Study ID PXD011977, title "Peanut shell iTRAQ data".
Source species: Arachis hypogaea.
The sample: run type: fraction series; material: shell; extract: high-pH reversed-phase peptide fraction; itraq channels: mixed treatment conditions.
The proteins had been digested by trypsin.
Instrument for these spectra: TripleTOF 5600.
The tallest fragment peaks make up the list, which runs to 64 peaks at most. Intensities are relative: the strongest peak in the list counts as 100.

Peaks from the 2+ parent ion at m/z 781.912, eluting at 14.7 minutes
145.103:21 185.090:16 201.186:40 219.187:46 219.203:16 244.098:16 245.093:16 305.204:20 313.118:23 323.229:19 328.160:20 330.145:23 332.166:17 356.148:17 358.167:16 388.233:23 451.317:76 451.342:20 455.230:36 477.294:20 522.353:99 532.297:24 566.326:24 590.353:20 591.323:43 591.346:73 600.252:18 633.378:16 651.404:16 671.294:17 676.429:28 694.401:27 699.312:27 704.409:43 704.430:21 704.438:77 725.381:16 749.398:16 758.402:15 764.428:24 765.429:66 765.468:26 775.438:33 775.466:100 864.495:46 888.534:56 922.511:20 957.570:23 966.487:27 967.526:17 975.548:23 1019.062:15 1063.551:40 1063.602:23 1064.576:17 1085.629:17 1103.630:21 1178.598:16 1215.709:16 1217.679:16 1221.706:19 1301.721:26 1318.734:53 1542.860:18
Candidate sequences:
- (+42.01)-AMPSGNVVAQDK(+304.21): firm, 99%
Formula: C59[13C]7H111N18[15N]O22S | Matched intensity: 20% | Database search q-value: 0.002 | Precursor neutral mass: 1561.809 Da | Order not shown by the fragments: P3-N6, Q10-D11
Peaks accounted for:
451.317: y1+ +K(+304.21)
694.401: y3+ +QD
765.429: y4+ +A
864.495: y5+ +V
1318.734: y10+
725.381: y11++ +M
245.093: b2+ +(+42.01)-AM
600.252: b6+
699.312: b7+ +V
1301.721: y10-NH3+